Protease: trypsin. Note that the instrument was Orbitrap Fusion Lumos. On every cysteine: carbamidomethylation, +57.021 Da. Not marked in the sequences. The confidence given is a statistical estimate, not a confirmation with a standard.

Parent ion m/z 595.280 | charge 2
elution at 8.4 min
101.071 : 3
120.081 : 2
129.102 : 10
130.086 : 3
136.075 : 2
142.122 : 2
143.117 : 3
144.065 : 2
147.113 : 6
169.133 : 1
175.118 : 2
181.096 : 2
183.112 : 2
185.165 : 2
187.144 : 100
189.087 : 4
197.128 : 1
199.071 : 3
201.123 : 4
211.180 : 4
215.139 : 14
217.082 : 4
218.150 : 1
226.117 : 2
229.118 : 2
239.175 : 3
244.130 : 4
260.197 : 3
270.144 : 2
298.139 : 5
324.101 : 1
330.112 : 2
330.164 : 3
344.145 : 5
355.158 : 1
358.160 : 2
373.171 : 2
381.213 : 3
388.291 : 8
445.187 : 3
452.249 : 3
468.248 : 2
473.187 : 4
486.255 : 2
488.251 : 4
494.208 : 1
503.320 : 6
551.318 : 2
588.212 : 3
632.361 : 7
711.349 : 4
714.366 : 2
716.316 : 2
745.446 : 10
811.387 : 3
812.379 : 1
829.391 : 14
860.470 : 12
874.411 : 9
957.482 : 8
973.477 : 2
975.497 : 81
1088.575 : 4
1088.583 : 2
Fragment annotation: 147.113 (y1+ +K), 218.150 (y2+ +A), 381.213 (y3+ +Y), 452.249 (y4+ +A), 551.318 (y5+ +V), 711.349 (y6+ +C), 874.411 (y7+ +Y), 973.477 (y8+ +V), 217.082 (b2+ +DT), 129.102 (y1-H2O+), 130.086 (y1-NH3+), 201.123 (y2-NH3+), 199.071 (b2-H2O+), 298.139 (b3-H2O+), 189.087 (a2+), 136.075 (immonium Y)
ID: DTVYCVAYAK
Posterior probability: 0.90
Other candidates: n/a
Mods: only the fixed ones
Share of listed intensity explained: 15%
Cleavages seen: 8 of 9
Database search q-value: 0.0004
Neutral mass: 1188.545 Da